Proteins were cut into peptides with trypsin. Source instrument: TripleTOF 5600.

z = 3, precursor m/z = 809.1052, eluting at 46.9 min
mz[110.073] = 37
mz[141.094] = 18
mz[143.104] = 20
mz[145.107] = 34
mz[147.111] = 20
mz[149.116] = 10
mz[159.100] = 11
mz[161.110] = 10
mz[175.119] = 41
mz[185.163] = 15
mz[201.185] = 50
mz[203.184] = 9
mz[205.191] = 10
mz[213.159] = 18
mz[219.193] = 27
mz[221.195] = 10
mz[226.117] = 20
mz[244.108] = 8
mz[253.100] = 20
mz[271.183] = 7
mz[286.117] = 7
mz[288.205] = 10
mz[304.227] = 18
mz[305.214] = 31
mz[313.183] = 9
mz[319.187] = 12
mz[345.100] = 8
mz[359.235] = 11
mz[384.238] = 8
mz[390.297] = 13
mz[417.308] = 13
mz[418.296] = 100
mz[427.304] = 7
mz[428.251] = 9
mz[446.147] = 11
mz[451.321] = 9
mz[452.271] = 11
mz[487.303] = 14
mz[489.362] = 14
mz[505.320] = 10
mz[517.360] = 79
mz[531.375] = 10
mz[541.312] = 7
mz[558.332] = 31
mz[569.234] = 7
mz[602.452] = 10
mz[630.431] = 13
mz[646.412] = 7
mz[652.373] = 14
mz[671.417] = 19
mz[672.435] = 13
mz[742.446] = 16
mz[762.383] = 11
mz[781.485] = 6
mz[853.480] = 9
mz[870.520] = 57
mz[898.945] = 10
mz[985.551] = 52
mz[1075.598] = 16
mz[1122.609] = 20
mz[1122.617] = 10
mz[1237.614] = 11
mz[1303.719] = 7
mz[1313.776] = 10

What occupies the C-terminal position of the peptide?
Arginine (R).

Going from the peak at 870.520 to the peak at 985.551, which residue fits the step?
Here the gap is 115.031, a match for aspartate (D) with its residue mass of 115.027.

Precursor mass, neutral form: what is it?
Computed: 2424.294 Da. Method: (m/z − 1.00728) × 3.

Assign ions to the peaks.
110.07 immonium H, 175.12 y1, 185.16 int(VI-CO), 213.16 int(VI), 288.21 y2, 305.21 intact tag, 359.24 y3, 390.30 a1, 418.30 b1, 487.30 y4, 489.36 a2, 517.36 b2, 541.31 y5-NH3, 558.33 y5, 602.45 a3, 671.42 y6, 742.45 y7, 853.48 y8-NH3, 870.52 y8, 985.55 y9, 1075.60 b8, 1122.61 y10, 1237.61 y11, 1303.72 b10

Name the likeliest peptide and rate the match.
[+304.2054]-IVITGDGDIDHDQALAQAIR
How sure: secure
Competing matches: n/a

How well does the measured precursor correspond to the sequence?
The theoretical value, m/z 809.1045, yields a relative error of +0.9 ppm.

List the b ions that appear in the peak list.
b1, b2, b8 and b10.

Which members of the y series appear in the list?
y1, y2, y3, y4, y5, y6, y7, y8, y9, y10 and y11.

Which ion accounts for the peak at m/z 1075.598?
m/z 1075.598 is due to b8, that is, the first 8 residues (IVITGDGD), charge 1+.